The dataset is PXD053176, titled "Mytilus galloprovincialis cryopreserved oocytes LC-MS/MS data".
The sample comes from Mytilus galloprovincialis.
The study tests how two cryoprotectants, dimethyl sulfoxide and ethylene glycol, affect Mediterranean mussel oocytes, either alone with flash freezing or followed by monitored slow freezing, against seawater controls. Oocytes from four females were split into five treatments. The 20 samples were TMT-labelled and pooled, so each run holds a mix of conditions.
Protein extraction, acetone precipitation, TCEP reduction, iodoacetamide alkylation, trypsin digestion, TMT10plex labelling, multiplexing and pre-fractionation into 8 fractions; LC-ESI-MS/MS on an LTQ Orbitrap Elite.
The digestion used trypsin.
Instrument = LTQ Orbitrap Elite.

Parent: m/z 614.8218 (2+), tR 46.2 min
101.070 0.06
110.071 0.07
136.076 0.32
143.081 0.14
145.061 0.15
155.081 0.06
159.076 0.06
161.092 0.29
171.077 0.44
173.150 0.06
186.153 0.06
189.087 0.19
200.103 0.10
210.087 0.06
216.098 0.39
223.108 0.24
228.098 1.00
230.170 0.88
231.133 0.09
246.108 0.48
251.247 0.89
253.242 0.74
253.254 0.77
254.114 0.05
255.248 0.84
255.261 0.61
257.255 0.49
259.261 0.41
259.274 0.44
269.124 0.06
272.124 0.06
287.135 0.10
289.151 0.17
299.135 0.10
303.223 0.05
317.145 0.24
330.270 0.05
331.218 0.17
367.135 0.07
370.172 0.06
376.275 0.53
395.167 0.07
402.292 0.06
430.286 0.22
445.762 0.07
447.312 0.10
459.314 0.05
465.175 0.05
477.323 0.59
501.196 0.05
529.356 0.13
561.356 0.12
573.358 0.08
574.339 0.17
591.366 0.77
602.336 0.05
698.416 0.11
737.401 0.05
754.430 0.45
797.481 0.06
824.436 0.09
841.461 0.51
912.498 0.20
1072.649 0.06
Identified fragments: 376.275 [y1] | 477.323 [y2] | 591.366 [y3] | 754.430 [y4] | 841.461 [y5] | 912.498 [y6] | 189.087 [b2] | 246.108 [b3] | 317.145 [b4] | 459.314 [y2-H2O] | 573.358 [y3-H2O] | 574.339 [y3-NH3] | 737.401 [y4-NH3] | 824.436 [y5-NH3] | 171.077 [b2-H2O] | 228.098 [b3-H2O] | 299.135 [b4-H2O] | 370.172 [b5-H2O] | 161.092 [a2] | 289.151 [a4] | 143.081 [int(AA)] | 145.061 [int(SG)] | 159.076 [int(AS)] | 200.103 [int(GAA)] | 216.098 [int(NT)] | 287.135 [int(SGAA)] | 136.076 [Y immonium] | 230.170 [tag ion]
Peptide call: TSGAASYNTK[TMT6plex]
Reliability: 0.99
Modified residues: a TMT 6/10/11-plex tag on K10
Mass error: -0.6 ppm
Explained intensity: 53%
Backbone bonds with an ion: 8 of 9
Protein match: VWFD domain-containing protein (MGAL_10B092382A, A0A8B6HNF8)
Position in protein: 1058-1067
Species: Mytilus galloprovincialis